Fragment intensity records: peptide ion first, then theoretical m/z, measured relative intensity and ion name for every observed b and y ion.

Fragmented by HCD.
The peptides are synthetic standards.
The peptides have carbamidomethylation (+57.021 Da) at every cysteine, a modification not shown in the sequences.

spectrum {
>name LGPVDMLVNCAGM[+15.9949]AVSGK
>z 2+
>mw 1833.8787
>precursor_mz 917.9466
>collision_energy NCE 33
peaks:
939.4968 (27) b9
736.3658 (25) y8
726.3855 (24) b7
665.3287 (61) y7
613.3014 (22) b6
482.2609 (30) b5
461.2718 (44) y5
291.1663 (100) y3
268.1656 (40) b3
204.1343 (33) y2
171.1128 (40) b2
147.1128 (83) y1
}

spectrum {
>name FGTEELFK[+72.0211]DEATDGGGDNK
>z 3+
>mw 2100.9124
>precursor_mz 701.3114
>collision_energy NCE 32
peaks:
1278.5444 (1) y12
1139.5255 (6) b9
1078.4283 (16) y11
963.4014 (7) y10
835.3651 (10) b15++
834.3734 (23) y15++
834.3588 (23) y9
824.3825 (10) b7
763.3217 (43) y8
713.3101 (1) y13++
677.3141 (12) b6
662.2740 (22) y7
639.7759 (4) y12++
570.2664 (5) b9++
564.2300 (3) b5
547.2471 (44) y6
512.7529 (3) b8++
490.2256 (7) y5
482.2043 (2) y10++
435.1874 (8) b4
433.2041 (5) y4
382.1645 (5) y8++
376.1827 (5) y3
306.1448 (7) b3
261.1557 (26) y2
205.0972 (6) b2
147.1128 (100) y1
}

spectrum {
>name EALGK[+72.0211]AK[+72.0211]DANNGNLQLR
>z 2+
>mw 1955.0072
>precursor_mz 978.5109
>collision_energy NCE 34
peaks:
700.4100 (100) y6
643.3886 (8) y5
642.3457 (6) b6
571.3086 (10) b5
529.3456 (11) y4
416.2616 (19) y3
314.1711 (11) b3
288.2030 (21) y2
201.0870 (21) b2
175.1190 (34) y1
}

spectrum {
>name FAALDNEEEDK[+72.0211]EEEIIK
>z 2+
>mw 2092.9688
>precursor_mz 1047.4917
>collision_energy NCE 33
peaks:
1691.7494 (22) y13
1576.7224 (18) y12
1333.6370 (35) y10
1204.5944 (25) y9
1075.5518 (32) y8
960.5248 (29) y7
760.4087 (22) y6
631.3661 (16) y5
502.3235 (14) y4
373.2809 (13) y3
290.1499 (97) b3
260.1969 (25) y2
219.1128 (100) b2
147.1128 (20) y1
}

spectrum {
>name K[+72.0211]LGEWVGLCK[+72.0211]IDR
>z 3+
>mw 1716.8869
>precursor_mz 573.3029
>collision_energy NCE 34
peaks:
933.4822 (25) y7
842.4407 (21) b7
785.4192 (9) b6
686.3508 (26) b5
603.3461 (47) y4
500.2715 (13) b4
403.2299 (39) y3
371.2289 (14) b3
314.2074 (28) b2
302.1767 (37) y4++
290.1459 (24) y2
175.1190 (100) y1
}

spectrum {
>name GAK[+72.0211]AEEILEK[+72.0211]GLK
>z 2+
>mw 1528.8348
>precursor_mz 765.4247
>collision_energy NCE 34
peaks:
1401.7836 (4) y11
1201.6675 (83) y10
1130.6304 (64) y9
1001.5877 (37) y8
872.5452 (30) y7
771.3883 (2) b7
759.4611 (45) y6
701.3954 (3) y11++
658.3043 (4) b6
646.3770 (27) y5
529.2617 (3) b5
517.3344 (42) y4
400.2191 (14) b4
329.1819 (100) b3
317.2183 (20) y3
260.1969 (3) y2
147.1128 (10) y1
129.0659 (6) b2
}